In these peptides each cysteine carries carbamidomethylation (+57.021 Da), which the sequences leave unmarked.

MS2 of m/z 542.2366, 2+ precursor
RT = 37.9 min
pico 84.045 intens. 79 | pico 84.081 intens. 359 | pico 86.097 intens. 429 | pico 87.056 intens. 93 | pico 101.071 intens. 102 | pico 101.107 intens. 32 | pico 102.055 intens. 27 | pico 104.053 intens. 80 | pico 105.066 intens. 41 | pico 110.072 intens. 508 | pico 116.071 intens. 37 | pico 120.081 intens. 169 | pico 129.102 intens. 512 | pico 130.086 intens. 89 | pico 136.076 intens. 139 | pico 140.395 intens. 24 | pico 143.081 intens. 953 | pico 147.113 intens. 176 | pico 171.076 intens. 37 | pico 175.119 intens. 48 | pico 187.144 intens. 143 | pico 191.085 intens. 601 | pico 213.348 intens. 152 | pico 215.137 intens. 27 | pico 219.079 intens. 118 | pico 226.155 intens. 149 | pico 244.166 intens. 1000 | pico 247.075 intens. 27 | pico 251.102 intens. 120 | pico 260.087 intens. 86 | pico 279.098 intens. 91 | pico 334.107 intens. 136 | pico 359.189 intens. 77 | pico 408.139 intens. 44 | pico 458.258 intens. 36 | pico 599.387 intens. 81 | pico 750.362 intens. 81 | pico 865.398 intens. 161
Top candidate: SMDYEVDPK - 99%
Mods: none | Calculated monoisotopic mass: 1082.4590 Da | Error: -0.3 ppm | Cleavages seen: 6 of 8 | Protein: Cadherin (DPMN_007529, A0A9D4MXI7) | Protein's organism: Dreissena polymorpha | Observed mass: 1082.459 Da | Order taken from the database: S1-M2, Y4-E5
Peak identities: 84.045: imm. E-H2O | 84.081: imm. K-NH3 | 101.107: imm. K | 102.055: imm. E | 104.053: imm. M | 129.102: y1-H2O | 130.086: y1-NH3 | 136.076: imm. Y | 147.113: y1 | 191.085: a2 | 219.079: b2 | 226.155: y2-H2O | 244.166: y2 | 334.107: b3 | 359.189: y3 | 408.139: int(DYE) | 458.258: y4 | 750.362: y6 | 865.398: y7

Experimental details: Source species: Dreissena polymorpha. Peptides were generated by digestion with trypsin. Mass spectrometer used: Q Exactive HF.